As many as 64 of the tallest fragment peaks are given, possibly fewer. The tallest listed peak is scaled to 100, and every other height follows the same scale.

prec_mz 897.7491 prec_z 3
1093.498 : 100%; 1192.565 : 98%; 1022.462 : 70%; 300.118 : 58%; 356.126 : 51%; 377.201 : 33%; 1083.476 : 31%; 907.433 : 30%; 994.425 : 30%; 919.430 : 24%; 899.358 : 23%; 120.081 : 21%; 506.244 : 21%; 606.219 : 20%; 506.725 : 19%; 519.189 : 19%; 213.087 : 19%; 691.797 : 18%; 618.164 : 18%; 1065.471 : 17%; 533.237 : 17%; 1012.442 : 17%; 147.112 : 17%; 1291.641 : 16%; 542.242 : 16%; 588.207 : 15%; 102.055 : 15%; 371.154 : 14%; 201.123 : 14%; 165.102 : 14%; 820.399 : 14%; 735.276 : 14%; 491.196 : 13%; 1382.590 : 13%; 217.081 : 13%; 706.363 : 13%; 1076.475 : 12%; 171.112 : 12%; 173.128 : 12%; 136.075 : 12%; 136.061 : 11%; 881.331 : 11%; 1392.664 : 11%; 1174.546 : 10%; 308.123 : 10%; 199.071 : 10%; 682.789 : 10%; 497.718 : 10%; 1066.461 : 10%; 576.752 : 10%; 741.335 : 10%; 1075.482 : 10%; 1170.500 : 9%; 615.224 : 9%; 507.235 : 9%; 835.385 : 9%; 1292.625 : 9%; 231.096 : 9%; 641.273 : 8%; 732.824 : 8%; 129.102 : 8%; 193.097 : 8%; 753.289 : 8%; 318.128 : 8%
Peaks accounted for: 147.11 [y1]; 377.20 [y3]; 506.24 [y4]; 706.36 [y6]; 820.40 [y7]; 907.43 [y8]; 1022.46 [y9]; 1093.50 [y10]; 1192.57 [y11]; 1291.64 [y12]; 899.36 [b7]; 1012.44 [b8]; 1083.48 [b9]; 1170.50 [b10]; 129.10 [y1-H2O]; 1075.48 [y10-H2O]; 1076.48 [y10-NH3]; 1174.55 [y11-H2O]; 356.13 [b3-H2O]; 519.19 [b4-H2O]; 606.22 [b5-H2O]; 753.29 [b6-H2O]; 994.43 [b8-H2O]; 1065.47 [b9-H2O]; 1066.46 [b9-NH3]; 1382.59 [b12-H2O]; 102.06 [a1]; 171.11 [VA internal]; 173.13 [TV-CO internal]; 199.07 [SE-H2O internal]; 201.12 [TV internal]; 213.09 [ET-H2O internal]; 217.08 [SE internal]; 231.10 [ET internal]; 300.12 [SET-H2O internal]; 318.13 [SET internal]; 120.08 [imm. F]; 136.08 [imm. Y]
Peptide: EPM(ox)YSFQLASETVVADSNSLETEK
Assignment confidence: 0.99
Molecular formula: C115H179N27O45S
Calculated mass: 2690.2269 Da
Error: -0.5 ppm
Bond coverage: 14 of 23
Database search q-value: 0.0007
Order not fixed by the main ion series: E1-Q7, E11-T12, S19-L20, T22-E23

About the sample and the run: For digestion, trypsin was used. Tandem mass spectra were obtained on Q Exactive.